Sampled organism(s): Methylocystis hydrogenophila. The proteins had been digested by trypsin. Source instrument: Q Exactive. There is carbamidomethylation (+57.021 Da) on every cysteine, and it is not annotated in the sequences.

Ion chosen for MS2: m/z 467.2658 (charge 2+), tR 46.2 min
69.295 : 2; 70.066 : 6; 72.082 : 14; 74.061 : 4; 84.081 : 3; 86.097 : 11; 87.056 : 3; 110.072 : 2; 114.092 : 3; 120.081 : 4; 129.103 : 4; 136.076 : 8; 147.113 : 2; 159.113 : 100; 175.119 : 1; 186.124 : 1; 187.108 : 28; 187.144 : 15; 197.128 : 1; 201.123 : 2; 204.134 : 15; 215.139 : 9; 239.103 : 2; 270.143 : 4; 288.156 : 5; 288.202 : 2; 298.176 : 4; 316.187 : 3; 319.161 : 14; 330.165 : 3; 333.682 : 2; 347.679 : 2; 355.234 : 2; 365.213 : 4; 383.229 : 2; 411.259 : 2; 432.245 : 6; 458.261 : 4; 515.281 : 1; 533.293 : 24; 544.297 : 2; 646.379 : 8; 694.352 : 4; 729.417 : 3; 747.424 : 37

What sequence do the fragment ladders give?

The 2+ precursor at m/z 467.2658 corresponds to a neutral mass of 932.517 Da.

Series: y; read from: C-terminus; start: water plus a proton (19.018):
y1 147.113: +128.095 = K
y2 204.134: +57.021 = G
y3 319.161: +115.027 = D
y4 432.245: +113.084 = L/I
y5 533.293: +101.048 = T
y6 646.379: +113.086 = L/I
y7 747.424: +101.045 = T
From the last y ion to the whole peptide (MH+): 186.10 = possibly S + V (order not shown)

Here is the b series, read from the N-terminus and starting from a proton (1.007):
b2 187.108: +186.101 = possibly S + V (order not shown)
b3 288.156: +101.048 = T

These steps get as far as [186.101 Da]TLTLDGK, leaving the gaps open. Each L may be isoleucine.

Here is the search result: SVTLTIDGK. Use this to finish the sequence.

186.101 Da is SV, whose residues add up to 186.100.
Its calculated mass is 932.518 Da, and the precursor gives 932.517.

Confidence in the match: very strong
Assignments: 159.113 [a_2], 747.424 [y_7], 187.108 [b_2], 533.293 [y_5], 187.144 [int(TL-CO)], 204.134 [y_2], 72.082 [immonium V], 319.161 [y_3], 86.097 [immonium L/I], 215.139 [int(TL)], 646.379 [y_6], 432.245 [y_4], 288.156 [b_3], 129.103 [y_1-H2O], 74.061 [immonium T], 270.143 [b_3-H2O], 458.261 [prec-H2O^2+], 298.176 [int(TLT-H2O)], 365.213 [y_7-H2O^2+], 729.417 [y_7-H2O], 316.187 [int(TLT)], 84.081 [immonium K-NH3], 330.165 [int(TID)], 147.113 [y_1], 201.123 [int(VT)], 383.229 [b_4-H2O], 197.128 [int(TL-H2O)], 186.124 [y_2-H2O], 515.281 [y_5-H2O]